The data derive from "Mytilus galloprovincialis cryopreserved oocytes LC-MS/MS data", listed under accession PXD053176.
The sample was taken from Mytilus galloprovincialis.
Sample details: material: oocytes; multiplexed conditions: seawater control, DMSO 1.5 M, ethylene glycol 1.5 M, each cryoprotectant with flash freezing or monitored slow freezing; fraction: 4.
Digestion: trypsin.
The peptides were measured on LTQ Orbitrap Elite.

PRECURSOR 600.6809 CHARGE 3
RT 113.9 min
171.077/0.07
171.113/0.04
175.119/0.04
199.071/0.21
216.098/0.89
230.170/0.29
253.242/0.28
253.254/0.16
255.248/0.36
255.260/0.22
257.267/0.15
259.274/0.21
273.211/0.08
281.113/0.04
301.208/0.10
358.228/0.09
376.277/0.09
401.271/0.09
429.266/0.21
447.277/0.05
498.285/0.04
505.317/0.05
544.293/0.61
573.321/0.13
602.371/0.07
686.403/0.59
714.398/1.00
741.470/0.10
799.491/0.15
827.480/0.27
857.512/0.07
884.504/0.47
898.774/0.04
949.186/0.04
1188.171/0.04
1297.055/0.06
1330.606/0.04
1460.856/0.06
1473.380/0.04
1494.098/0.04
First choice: [+229.1629]-AGAN[+0.9840]GLLGVNTPEK[+229.1629]
Conf.: 99%
Runners-up: none in contention
Mods: a TMT 6/10/11-plex tag on the N-terminus, deamidation on N4 and a TMT 6/10/11-plex tag on K14 | Molecular formula: C73[13C]8H136N18[15N]2O25 | Calculated monoisotopic mass: 1799.0195 Da | Matched intensity: 67% | Backbone bonds with an ion: 10 of 13 | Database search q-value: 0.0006 | Source protein: Acyl-CoA dehydrogenase/oxidase N-terminal domain-containing protein (MGAL_10B044758, A0A8B6CNH5) | Organism: Mytilus galloprovincialis | Precursor neutral mass: 1799.021 Da
Fragment matches:
int. GL	171.11
int. NT	216.10
tag ion	230.17
a1	273.21
b1	301.21
b2	358.23
y1	376.28
a3	401.27
b3	429.27
y2	505.32
b4	544.29
y3	602.37
a6	686.40
b6	714.40
a7	799.49
b7	827.48
b8	884.50